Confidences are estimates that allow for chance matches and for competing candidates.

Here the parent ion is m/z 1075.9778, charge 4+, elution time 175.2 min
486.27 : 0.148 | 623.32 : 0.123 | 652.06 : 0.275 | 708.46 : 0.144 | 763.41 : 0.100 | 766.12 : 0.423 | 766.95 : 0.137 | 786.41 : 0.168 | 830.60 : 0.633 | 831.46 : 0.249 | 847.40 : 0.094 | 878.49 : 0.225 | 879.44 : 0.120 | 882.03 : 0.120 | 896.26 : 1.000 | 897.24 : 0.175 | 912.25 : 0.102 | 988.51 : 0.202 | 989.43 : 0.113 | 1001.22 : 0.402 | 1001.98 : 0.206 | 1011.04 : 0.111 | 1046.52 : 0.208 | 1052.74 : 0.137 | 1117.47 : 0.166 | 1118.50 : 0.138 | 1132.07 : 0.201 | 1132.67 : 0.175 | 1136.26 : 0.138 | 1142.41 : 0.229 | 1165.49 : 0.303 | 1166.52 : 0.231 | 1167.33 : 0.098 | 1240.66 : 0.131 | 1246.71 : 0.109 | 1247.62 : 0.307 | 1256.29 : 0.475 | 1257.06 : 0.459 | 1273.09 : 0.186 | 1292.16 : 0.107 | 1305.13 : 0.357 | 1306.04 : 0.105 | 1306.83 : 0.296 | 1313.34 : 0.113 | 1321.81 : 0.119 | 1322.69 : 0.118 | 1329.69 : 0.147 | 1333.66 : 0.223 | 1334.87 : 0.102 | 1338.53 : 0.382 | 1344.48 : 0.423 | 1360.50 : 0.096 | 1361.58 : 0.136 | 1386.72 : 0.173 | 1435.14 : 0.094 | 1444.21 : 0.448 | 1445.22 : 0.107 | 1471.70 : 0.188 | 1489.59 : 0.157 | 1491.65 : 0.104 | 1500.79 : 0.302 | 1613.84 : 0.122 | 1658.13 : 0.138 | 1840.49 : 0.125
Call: [TMT6plex]-YQLEDESAHLDEMPLMMSEEGFENEESDYHTLPR
Posterior probability: 99%
PTMs: a TMT 6/10/11-plex tag on the N-terminus
Formula: C181[13C]4H275N44[15N]O67S3
Calculated monoisotopic mass: 4299.8762 Da
Mass error: +1.4 ppm
Intensity explained: 48%
Protein match: Probable phospholipid-transporting ATPase IIB (ATP9B, O43861)
Position in protein: 41-74
Organism: Homo sapiens
Stretches of unproven order: Y1-E4, E6-A8, P14-L15, S18-E19, G21-F22, S27-D28, T31-R34
Labelled peaks:
486.27 y4
623.32 y5
786.41 y6
988.51 y8
1117.47 y9
1246.71 y10
1360.50 y11
1489.59 y12
847.40 y14 2+
912.25 y15 2+
1256.29 y21 2+
1321.81 y22 2+
1046.52 y26 3+
763.41 b4
878.49 b5
1165.49 b8
652.06 b9 2+
708.46 b10 2+
766.12 b11 2+
830.60 b12 2+
896.26 b13 2+
1001.22 b15 2+
1132.07 b17 2+
1011.04 y17-H2O 2+
879.44 b5 isotope
989.43 y8 isotope
1118.50 y9 isotope
1166.52 b8 isotope

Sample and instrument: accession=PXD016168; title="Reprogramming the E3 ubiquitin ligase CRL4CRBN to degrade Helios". Source organism: Homo sapiens. The protease here was trypsin. For these measurements the instrument was Orbitrap Fusion Lumos and fragmentation was done by CID. Fragment tolerance: 0.5 m/z.